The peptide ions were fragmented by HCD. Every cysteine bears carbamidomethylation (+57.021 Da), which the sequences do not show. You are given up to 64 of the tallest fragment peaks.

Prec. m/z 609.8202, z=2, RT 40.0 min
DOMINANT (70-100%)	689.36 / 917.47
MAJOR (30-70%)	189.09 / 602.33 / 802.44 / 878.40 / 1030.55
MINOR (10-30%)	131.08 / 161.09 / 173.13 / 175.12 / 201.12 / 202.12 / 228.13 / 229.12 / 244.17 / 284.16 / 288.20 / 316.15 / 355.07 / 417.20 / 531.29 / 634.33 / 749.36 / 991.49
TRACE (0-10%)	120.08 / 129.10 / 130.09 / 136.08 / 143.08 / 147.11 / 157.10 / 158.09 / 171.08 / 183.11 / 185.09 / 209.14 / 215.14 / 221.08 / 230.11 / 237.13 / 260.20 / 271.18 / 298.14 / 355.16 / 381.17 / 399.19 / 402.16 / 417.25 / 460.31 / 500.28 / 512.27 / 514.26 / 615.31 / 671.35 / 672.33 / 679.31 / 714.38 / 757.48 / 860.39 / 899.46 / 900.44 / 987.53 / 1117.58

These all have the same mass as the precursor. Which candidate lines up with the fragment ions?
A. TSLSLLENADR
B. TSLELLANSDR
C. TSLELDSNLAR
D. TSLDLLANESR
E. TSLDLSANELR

Chosen: E (TSLDLSANELR).

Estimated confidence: high
Labelled peaks:
689.36 y6
917.47 y8
802.44 y7
189.09 b2
1030.55 y9
602.33 y5
161.09 a2
288.20 y2
175.12 y1
201.12 SL internal
417.20 b4
284.16 b3-H2O
173.13 SL-CO internal
316.15 SLD internal
531.29 y4
229.12 LD internal
171.08 b2-H2O
1117.58 y10
158.09 y1-NH3
399.19 b4-H2O
899.46 y8-H2O
672.33 y6-NH3
417.25 y3
900.44 y8-NH3
183.11 SL-H2O internal
271.18 y2-NH3
671.35 y6-H2O
402.16 SANE internal
514.26 y4-NH3
298.14 SLD-H2O internal
512.27 b5-H2O